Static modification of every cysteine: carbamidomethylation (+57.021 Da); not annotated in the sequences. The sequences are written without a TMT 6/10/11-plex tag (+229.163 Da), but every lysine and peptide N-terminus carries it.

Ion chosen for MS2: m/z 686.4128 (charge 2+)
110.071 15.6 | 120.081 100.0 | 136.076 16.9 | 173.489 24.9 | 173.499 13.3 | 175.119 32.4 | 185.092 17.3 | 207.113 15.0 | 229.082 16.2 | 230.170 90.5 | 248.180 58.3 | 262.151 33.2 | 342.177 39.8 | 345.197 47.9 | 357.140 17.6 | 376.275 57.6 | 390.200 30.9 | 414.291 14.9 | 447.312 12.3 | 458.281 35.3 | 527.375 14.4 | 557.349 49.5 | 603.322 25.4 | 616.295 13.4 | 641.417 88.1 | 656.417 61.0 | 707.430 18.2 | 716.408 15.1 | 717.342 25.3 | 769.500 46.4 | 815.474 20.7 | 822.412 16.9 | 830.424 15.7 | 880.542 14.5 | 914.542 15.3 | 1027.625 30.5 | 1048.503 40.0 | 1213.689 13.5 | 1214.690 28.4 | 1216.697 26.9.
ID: DLVVLPFPSR (prob. 99%)
Chemical formula: C62[13C]4H107N14[15N]O16
Theoretical neutral mass: 1370.8125 Da
Precursor error: -1.0 ppm
Share of listed intensity explained: 52%
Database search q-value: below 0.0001
Observed mass: 1370.811 Da
Order taken from the database: P6-P8
Peak labels:
120.08	immonium F
175.12	y1
185.09	int. PS
230.17	cleaved tag
262.15	y2
342.18	y3-NH3
345.20	b1
458.28	b2
557.35	b3
603.32	y5
656.42	b4
716.41	y6
769.50	b5
815.47	y7
914.54	y8
1027.63	y9

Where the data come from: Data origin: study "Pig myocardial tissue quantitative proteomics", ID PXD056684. Organism of origin: Sus scrofa domesticus. Recorded for this sample: strain: Large White; material: myocardial tissue. Proteolysis was carried out with trypsin. Run on Orbitrap Fusion, fragmented with HCD.